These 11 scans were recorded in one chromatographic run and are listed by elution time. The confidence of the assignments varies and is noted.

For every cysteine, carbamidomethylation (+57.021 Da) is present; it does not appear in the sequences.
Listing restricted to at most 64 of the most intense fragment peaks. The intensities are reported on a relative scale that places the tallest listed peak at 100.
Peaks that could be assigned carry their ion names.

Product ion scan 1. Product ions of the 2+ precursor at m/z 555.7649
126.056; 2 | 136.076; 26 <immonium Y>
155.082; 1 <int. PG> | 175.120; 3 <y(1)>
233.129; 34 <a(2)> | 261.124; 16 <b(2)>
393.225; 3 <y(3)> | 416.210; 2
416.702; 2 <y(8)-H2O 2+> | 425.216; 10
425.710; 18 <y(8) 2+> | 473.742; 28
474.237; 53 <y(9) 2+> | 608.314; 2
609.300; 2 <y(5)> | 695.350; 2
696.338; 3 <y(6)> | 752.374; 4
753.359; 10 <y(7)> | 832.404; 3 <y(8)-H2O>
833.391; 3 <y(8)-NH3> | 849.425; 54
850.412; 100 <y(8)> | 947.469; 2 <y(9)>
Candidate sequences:
1. YPPGSSQ(deam)AFR: 0.99
Monoisotopic mass: 1109.5142 Da | Backbone bonds with an ion: 7 of 9 | Protein: Beta-1,4-galactosyltransferase 3 (B4GALT3, O60512) | Order taken from the database: S6-Q7, A8-F9

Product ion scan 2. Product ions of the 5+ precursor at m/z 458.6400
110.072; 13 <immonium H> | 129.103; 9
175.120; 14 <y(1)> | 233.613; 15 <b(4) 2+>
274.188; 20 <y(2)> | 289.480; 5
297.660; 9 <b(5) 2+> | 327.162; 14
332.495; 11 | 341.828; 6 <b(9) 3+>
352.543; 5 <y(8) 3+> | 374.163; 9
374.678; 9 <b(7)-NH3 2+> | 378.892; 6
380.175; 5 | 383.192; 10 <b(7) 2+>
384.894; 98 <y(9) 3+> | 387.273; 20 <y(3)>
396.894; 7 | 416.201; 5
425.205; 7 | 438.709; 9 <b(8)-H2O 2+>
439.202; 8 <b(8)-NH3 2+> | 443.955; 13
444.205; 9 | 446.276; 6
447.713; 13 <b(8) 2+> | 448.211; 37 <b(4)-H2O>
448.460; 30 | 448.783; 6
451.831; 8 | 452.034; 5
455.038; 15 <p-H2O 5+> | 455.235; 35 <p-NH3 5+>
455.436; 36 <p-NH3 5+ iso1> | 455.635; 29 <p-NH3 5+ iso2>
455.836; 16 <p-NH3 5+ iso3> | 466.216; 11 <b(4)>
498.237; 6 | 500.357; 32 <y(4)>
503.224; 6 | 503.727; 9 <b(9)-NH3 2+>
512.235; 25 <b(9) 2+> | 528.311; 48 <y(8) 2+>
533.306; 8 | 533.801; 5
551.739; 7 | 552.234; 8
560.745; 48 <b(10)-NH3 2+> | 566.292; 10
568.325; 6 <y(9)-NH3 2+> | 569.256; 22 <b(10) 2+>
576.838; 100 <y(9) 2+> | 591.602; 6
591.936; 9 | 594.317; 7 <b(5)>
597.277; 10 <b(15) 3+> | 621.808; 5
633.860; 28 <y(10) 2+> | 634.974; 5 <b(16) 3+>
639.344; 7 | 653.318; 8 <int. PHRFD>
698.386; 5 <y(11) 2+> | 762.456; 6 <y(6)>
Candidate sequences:
1. HRGDKGNEENPHRFDLLVR: 0.99
Monoisotopic mass: 2288.1523 Da | Backbone bonds with an ion: 12 of 18 | Protein: Beta-1,4-galactosyltransferase 3 (B4GALT3, O60512) | Order taken from the database: H1-D4, G6-N7, H12-R13, F14-D15

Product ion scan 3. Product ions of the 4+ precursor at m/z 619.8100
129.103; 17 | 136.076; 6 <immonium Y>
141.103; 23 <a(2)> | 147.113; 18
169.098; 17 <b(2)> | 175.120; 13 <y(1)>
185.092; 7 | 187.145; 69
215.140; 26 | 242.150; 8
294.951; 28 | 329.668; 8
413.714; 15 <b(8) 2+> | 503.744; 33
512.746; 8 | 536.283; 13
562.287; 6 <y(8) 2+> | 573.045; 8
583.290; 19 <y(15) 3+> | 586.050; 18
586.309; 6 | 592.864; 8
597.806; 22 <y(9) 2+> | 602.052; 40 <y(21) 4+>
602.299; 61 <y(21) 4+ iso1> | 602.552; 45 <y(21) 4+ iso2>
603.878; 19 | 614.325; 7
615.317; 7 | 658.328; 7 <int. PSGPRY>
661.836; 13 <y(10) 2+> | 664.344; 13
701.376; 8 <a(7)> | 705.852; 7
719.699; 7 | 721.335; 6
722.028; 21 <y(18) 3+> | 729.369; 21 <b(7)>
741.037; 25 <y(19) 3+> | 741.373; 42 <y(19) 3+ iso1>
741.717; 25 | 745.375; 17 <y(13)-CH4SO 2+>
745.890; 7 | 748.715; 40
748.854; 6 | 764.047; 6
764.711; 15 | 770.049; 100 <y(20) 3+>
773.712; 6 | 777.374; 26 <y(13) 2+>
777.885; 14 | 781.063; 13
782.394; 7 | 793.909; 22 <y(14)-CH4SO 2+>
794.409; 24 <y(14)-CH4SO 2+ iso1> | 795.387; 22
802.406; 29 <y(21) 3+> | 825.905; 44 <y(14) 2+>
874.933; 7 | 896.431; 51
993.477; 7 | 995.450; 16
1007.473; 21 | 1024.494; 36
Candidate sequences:
1. APSGPRYPPGSSQAFRQEM(ox)LQR: 0.99
Monoisotopic mass: 2475.2077 Da | Backbone bonds with an ion: 11 of 21 | Protein: Beta-1,4-galactosyltransferase 3 (B4GALT3, O60512) | Order taken from the database: P5-Y7, G10-S12, F15-Q21

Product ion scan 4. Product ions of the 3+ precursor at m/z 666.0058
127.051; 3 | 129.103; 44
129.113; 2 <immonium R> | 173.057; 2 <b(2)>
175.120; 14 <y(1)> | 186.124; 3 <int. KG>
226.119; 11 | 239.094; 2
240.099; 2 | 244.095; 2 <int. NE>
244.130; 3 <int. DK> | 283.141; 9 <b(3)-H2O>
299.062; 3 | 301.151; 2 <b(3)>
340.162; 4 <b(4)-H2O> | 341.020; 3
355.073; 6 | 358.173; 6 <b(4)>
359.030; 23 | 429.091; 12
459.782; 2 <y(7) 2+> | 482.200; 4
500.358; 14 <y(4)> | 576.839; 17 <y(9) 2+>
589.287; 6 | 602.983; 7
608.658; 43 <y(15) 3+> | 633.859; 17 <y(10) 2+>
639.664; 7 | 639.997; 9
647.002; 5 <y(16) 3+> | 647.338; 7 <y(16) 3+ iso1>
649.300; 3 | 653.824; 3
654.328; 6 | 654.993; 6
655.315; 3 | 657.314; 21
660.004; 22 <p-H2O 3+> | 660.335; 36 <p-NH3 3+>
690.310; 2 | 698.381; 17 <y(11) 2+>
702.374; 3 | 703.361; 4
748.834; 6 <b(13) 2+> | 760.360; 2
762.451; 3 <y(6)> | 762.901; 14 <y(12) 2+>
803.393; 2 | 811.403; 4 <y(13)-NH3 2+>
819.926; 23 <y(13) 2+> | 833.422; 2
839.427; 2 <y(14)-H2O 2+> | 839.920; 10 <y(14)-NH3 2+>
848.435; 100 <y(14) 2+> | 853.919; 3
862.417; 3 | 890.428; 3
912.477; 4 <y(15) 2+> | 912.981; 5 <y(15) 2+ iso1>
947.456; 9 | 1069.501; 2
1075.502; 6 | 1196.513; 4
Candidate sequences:
1. GDKGNEENPHRFDLLVR: 0.99
Monoisotopic mass: 1994.9922 Da | Backbone bonds with an ion: 12 of 16 | Protein: Beta-1,4-galactosyltransferase 3 (B4GALT3, O60512) | Order taken from the database: P9-H10, F12-D13, L14-V16

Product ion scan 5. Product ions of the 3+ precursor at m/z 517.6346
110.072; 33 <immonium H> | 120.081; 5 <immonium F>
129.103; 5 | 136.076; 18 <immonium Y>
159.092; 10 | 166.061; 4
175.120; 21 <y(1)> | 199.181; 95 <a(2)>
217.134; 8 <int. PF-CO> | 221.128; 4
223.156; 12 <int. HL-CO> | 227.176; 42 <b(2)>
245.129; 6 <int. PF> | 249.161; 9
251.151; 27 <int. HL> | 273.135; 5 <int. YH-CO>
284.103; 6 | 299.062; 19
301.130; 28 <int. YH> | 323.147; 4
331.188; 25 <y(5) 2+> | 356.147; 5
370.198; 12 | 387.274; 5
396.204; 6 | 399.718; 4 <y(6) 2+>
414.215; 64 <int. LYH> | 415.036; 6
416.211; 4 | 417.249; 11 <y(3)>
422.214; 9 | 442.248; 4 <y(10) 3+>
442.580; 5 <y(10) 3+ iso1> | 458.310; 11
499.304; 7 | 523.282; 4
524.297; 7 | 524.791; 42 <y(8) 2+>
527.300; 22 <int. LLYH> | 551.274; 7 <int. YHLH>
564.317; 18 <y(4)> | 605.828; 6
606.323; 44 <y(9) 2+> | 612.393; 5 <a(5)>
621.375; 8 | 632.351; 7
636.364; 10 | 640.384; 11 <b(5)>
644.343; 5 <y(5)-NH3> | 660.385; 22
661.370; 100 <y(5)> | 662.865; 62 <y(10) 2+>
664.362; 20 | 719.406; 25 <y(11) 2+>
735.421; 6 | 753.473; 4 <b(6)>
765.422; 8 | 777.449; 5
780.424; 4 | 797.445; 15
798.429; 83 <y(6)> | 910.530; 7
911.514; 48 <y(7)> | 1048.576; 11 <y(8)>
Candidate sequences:
1. LLLYHLHPFLQ(deam)R: 0.99
Monoisotopic mass: 1549.8769 Da | Backbone bonds with an ion: 10 of 11 | Protein: Beta-1,4-galactosyltransferase 3 (B4GALT3, O60512) | Order taken from the database: L10-Q11

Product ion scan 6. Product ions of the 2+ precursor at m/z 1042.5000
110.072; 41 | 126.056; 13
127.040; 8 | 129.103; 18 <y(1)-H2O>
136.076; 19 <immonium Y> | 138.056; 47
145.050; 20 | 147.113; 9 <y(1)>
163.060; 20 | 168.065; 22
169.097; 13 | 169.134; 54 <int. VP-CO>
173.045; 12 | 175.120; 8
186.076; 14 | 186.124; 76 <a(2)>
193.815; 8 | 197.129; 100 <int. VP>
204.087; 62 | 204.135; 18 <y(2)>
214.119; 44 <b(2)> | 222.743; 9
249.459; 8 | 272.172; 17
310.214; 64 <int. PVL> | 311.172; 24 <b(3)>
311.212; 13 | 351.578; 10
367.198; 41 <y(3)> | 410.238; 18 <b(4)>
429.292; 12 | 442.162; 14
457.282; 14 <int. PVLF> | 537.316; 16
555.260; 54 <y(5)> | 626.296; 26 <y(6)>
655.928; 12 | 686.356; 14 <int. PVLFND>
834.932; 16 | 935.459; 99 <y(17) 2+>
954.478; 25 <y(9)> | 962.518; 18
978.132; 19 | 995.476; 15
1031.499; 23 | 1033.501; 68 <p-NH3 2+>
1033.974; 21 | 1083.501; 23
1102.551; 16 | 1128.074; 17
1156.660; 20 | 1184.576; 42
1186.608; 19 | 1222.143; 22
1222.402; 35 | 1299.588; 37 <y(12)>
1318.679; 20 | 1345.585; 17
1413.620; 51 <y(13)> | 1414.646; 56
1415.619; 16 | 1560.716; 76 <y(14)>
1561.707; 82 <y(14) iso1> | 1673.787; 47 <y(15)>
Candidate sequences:
1. NVPVLFNDTETNLAGMYGK with an M+1 precursor: 0.90
Monoisotopic mass: 2082.0092 Da | Backbone bonds with an ion: 12 of 18 | Protein: Golgin subfamily A member 5 (GOLGA5, Q8TBA6) | Order taken from the database: N1-V2, D8-E10, T11-L13, G15-M16

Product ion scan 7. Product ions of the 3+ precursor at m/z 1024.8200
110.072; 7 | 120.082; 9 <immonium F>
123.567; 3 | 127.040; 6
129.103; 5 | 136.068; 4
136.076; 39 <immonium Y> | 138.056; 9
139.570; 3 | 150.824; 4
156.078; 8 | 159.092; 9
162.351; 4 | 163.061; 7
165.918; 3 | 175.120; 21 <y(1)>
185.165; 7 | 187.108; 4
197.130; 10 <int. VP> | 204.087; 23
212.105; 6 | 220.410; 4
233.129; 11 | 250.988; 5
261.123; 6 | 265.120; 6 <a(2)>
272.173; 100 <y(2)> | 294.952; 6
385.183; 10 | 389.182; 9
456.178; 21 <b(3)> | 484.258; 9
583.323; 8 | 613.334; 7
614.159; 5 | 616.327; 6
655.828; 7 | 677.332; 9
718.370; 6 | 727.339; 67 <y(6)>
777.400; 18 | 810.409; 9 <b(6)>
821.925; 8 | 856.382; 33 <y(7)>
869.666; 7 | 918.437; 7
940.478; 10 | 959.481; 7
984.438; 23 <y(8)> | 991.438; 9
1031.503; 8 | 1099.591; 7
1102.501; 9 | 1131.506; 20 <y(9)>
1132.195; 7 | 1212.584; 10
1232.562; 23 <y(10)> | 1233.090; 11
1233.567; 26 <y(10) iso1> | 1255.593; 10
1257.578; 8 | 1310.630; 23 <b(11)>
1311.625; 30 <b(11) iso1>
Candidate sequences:
1. EYYIQLESGQVPVYAVTFQEPENDPR with an M+1 precursor: 0.45
2. EYYIQLESGQ(deam)VPVYAVTFQEPENDPR: 0.40
Protein: Protein ELYS (AHCTF1, Q8WYP5)

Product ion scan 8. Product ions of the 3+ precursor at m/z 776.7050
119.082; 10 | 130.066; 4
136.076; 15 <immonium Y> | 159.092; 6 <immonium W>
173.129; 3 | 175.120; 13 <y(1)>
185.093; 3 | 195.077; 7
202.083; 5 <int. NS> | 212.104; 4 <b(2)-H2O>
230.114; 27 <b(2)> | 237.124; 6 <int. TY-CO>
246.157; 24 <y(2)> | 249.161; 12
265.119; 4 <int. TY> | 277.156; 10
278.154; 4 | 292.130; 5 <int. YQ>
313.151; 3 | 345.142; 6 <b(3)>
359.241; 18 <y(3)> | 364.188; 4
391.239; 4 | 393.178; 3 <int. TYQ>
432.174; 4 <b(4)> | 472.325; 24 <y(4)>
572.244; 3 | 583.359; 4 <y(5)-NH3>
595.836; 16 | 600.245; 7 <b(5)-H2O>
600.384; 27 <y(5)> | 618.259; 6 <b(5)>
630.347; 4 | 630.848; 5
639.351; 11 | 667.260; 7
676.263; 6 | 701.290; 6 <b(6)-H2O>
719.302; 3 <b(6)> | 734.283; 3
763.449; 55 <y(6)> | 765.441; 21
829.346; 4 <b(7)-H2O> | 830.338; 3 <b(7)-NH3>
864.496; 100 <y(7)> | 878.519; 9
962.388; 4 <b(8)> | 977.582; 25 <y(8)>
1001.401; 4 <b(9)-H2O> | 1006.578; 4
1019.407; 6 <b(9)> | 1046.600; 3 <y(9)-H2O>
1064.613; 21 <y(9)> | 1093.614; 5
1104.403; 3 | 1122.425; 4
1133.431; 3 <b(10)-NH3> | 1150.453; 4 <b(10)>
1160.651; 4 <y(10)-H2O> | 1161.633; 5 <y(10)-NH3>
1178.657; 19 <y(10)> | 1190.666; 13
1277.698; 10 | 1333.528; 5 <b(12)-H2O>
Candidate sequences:
1. TQN(deam)SWTQDGMNSLTYQLLAR: 0.99
Monoisotopic mass: 2327.0852 Da | Backbone bonds with an ion: 17 of 19 | Protein: Beta-1,4-galactosyltransferase 3 (B4GALT3, O60512) | Order taken from the database: T1-Q2, Q7-D8

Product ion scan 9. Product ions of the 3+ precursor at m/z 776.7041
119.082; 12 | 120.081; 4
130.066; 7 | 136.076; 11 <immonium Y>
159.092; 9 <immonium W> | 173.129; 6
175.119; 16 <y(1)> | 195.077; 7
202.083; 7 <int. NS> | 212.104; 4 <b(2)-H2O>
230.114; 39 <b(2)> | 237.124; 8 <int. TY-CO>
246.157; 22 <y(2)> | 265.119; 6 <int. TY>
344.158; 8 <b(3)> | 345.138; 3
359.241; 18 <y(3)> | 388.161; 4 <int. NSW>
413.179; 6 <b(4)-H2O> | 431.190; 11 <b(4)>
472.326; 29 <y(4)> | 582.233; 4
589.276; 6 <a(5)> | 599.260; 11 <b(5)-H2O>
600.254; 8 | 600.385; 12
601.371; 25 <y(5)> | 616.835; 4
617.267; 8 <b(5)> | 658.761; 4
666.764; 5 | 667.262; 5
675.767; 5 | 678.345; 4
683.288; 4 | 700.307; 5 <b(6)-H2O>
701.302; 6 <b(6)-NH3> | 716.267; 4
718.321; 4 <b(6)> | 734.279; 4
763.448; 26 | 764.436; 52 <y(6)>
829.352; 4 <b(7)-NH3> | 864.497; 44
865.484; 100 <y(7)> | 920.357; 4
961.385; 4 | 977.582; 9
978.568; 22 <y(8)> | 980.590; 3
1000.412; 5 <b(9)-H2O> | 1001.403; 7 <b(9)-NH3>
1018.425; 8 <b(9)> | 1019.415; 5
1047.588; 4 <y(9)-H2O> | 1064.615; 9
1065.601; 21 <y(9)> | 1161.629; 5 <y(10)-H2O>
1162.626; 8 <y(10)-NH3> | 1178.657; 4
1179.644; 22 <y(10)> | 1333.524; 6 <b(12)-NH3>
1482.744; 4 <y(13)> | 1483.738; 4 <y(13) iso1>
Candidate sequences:
1. TQNSWTQDGMNSLTYQ(deam)LLAR: 0.85
2. TQNSWTQDGMN(deam)SLTYQLLAR: 0.15
Monoisotopic mass: 2327.0852 Da | Backbone bonds with an ion: 17 of 19 | Protein: Beta-1,4-galactosyltransferase 3 (B4GALT3, O60512) | Order taken from the database: T1-Q2, D8-G9

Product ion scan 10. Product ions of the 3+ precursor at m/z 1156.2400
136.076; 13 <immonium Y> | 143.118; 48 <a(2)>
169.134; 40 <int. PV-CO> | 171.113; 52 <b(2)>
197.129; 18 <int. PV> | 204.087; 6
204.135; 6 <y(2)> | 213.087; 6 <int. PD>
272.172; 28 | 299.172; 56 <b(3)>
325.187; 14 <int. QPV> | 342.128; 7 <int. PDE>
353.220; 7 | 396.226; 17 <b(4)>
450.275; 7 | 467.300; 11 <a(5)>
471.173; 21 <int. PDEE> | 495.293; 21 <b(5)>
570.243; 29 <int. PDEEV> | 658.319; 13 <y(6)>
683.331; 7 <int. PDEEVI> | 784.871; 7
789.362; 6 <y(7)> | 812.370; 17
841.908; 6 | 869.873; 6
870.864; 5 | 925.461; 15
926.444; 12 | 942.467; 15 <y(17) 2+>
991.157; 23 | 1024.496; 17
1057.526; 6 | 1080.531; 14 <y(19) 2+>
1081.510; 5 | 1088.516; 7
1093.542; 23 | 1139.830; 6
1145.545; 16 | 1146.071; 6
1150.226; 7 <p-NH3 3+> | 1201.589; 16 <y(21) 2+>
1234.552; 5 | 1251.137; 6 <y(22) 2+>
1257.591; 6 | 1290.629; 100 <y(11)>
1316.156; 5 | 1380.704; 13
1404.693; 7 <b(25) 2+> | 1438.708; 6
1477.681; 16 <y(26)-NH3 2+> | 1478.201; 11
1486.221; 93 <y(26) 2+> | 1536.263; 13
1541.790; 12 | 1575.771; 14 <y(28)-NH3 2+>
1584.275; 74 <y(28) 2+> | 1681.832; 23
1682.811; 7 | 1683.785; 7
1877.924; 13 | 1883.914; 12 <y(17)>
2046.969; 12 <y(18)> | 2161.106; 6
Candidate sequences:
1. GLQPVPDEEVIELYGGTQHIPLYQMSGFYGK with an M+1 precursor: 0.90
Monoisotopic mass: 3464.6962 Da | Backbone bonds with an ion: 13 of 30 | Protein: 5'-nucleotidase domain-containing protein 2 (NT5DC2, Q9H857) | Order taken from the database: G1-L2, P6-E9, I11-E12, G15-I20, P21-Q24, S26-Y29, G30-K31

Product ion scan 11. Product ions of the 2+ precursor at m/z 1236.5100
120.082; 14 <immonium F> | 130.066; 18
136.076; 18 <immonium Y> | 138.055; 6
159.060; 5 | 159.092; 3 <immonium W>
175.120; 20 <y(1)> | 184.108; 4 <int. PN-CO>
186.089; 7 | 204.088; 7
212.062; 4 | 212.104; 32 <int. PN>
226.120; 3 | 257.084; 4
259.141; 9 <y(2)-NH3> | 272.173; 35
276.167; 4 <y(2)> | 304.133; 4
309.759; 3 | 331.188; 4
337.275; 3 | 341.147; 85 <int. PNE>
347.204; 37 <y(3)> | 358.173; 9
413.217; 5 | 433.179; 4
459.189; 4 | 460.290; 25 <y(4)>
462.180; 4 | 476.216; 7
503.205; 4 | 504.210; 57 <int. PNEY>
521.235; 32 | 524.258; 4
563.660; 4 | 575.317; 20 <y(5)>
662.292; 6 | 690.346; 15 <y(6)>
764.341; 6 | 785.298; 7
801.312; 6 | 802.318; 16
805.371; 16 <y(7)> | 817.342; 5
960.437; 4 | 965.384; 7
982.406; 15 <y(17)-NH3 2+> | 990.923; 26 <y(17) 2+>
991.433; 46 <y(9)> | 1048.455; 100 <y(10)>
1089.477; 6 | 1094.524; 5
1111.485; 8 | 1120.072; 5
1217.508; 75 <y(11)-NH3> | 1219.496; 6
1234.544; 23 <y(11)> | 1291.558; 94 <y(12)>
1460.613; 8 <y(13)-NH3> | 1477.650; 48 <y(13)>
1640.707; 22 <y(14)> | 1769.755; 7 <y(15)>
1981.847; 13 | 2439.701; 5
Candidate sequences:
1. (ac)-MNGFPNEYWGWGGEDDDIATR: 0.99
Monoisotopic mass: 2471.0124 Da | Backbone bonds with an ion: 15 of 20 | Protein: Beta-1,4-galactosyltransferase 3 (B4GALT3, O60512) | Order taken from the database: M1-F4, P5-N6, G13-E14

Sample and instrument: The material is from Homo sapiens. Digest: trypsin. How were the ions fragmented? By HCD.